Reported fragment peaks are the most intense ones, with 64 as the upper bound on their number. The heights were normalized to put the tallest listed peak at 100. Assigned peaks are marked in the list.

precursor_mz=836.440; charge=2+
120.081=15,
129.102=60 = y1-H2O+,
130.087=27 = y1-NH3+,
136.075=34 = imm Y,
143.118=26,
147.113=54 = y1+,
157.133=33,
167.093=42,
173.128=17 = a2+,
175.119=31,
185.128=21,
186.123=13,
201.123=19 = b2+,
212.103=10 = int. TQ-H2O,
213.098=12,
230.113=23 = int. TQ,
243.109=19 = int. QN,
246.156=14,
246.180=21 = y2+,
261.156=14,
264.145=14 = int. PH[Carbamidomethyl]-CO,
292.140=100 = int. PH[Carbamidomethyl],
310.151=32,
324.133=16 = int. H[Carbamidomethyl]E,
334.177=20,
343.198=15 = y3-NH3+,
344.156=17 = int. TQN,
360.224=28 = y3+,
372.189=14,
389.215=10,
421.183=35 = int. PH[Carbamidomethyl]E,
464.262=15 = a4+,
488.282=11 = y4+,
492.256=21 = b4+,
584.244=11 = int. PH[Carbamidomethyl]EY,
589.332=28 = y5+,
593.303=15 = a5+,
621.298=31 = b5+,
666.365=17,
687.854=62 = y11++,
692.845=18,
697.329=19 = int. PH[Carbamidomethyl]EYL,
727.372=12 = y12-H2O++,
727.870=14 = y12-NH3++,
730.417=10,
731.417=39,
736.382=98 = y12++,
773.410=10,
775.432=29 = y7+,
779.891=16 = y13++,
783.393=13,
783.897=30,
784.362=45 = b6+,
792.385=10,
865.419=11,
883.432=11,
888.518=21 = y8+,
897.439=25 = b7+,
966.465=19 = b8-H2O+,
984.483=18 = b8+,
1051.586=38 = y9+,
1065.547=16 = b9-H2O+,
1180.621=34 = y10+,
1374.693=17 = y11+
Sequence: ISPH[Carbamidomethyl]EYLSVTQNVK, 0.90
Modifications: carbamidomethylation on H4
Elemental formula: C74H118N20O24
Calculated mass: 1670.8628 Da
Share of listed intensity explained: 71%
Bond coverage: 13 of 13
Protein: Uncharacterized protein (PTTT1_LOCUS32895, A0A8J9X8U2)
Species: Phaeodactylum tricornutum
Residues whose order the peaks leave open: none

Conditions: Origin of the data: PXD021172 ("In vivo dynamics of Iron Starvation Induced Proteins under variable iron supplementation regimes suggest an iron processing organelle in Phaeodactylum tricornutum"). The sample analysed here came from Phaeodactylum tricornutum. Conditions of this sample: material: cells. Cleaved with trypsin. Run on Q Exactive Plus.